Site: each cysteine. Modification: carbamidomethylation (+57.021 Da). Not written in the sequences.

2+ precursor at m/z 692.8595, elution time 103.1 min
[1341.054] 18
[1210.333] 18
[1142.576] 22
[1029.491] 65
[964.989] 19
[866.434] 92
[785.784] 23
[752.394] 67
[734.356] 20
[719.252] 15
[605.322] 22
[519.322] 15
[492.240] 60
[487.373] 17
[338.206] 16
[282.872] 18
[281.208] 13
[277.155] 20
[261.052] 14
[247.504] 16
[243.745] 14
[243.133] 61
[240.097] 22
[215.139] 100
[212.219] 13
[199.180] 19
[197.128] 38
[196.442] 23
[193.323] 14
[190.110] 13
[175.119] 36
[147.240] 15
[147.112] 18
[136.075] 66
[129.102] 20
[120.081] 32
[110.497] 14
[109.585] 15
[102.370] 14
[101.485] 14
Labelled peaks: y1 +R = 175.119, y4 +STE = 492.240, y5 +I = 605.322, y6 +F = 752.394, y7 +N = 866.434, y8 +Y = 1029.491, y9 +L = 1142.576, b2 +EI = 243.133, b3-18 = 338.206, a2 = 215.139, int. LY = 277.155, imm. F = 120.081, imm. Y = 136.075
Best hit: EILYNFISTER
Match confidence: firm, 99%
Competing matches: none
Chemical formula: C63H97N15O20; Error: +0.7 ppm; Matched intensity: 58%; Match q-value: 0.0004; Source protein: Complement C3-like (LOC115582874, A0A671YQN5); Protein's organism: Sparus aurata; Precursor neutral mass: 1383.704 Da

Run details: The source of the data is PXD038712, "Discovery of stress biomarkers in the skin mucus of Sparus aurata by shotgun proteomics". Species of origin: Sparus aurata. The sample: material: skin mucus; treatment: hypoxia. Proteolysis: trypsin. Instrument for these spectra: Q Exactive.